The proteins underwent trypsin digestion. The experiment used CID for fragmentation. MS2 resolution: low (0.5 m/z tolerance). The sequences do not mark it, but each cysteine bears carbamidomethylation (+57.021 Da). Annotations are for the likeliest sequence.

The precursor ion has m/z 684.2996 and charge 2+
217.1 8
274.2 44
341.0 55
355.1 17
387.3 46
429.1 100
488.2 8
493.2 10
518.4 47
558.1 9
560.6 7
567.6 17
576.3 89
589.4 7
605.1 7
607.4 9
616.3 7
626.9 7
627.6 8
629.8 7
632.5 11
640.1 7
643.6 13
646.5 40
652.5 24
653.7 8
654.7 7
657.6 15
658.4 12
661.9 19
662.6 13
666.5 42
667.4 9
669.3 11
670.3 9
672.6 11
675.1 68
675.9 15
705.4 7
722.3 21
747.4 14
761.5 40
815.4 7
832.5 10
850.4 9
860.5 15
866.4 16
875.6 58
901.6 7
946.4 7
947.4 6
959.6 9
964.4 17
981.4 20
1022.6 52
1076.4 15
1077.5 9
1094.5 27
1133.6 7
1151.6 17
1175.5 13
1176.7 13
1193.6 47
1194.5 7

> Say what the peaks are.
274.2 → y2+
387.3 → y3+
518.4 → y4+
646.5 → y5+
761.5 → y6+
875.6 → y7+
1022.6 → y8+
1151.6 → y9+
576.3 → y9++
217.1 → b2+
493.2 → b4+
607.4 → b5+
722.3 → b6+
850.4 → b7+
981.4 → b8+
1094.5 → b9+
1193.6 → b10+
1133.6 → y9-H2O+
705.4 → b6-NH3+
964.4 → b8-NH3+
1076.4 → b9-H2O+
1175.5 → b10-H2O+
675.1 → parent-H2O++
1194.5 → b10+ isotope

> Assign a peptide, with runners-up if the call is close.
SEEM(+15.99)NDQMLVR
Confidence in the match: 99%

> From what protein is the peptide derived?
Lysine--tRNA ligase (lysS, Q53638), residues 2 to 12; it is shared, with other genes numbering 2.